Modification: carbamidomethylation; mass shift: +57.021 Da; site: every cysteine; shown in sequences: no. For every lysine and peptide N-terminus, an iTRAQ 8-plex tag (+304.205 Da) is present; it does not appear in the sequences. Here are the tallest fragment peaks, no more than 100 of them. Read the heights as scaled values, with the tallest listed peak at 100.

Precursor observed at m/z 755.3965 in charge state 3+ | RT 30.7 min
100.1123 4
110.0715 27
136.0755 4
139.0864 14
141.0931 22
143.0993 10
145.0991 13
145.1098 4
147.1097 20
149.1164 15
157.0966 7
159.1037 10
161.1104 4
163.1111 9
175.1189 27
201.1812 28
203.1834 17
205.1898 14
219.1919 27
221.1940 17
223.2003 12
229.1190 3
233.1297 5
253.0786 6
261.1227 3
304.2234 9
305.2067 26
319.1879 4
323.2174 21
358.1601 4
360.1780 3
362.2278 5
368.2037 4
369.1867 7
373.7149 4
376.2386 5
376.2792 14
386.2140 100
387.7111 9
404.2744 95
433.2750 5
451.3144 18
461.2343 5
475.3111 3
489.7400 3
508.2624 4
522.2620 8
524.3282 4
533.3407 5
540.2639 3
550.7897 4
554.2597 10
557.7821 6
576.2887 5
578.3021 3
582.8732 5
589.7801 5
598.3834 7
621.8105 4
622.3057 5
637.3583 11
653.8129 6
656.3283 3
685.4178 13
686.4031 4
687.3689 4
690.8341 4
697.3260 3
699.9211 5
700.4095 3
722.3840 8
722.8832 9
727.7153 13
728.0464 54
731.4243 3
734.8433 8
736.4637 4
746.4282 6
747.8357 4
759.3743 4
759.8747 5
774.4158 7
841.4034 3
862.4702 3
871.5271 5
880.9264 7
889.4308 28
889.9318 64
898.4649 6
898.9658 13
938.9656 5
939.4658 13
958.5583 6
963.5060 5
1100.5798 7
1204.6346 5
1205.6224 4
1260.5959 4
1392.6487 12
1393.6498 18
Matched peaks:
ion	m/z
y1+ +K	451.3144
y2+ +F	598.3834
y3+ +S	685.4178
y5+ +SV	871.5271
y6+ +S	958.5583
b3+ +AFN	637.3583
b4+ +H	774.4158
b4++	387.7111
b5++ +M[Oxidation]	461.2343
b6++ +G	489.7400
b7++ +E	554.2597
b8++ +A	589.7801
b9++ +Q	653.8129
b10+ +S	1393.6498
b10++	697.3260
a4+	746.4282
H immonium	110.0715
Top candidate: AFNHM[Oxidation]GEAQSSVSFK - 0.90
Precursor mass error: +7.1 ppm | Intensity explained: 14% | Bond coverage: 11 of 14 | Taxon: Penaeus vannamei | Observed mass: 2263.168 Da | Order not shown by the fragments: A1-N3, S11-V12

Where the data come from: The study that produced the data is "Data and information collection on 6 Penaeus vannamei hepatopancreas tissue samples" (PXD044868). The sample under study is from Penaeus vannamei. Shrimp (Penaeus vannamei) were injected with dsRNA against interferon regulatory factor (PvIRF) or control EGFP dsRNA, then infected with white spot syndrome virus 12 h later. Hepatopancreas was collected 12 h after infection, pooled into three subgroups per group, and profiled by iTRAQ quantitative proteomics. Experimental condition: material: hepatopancreas; treatment: white spot syndrome virus infection; time: 12 h post infection. Cleavage enzyme: trypsin. The data come from Q Exactive HF.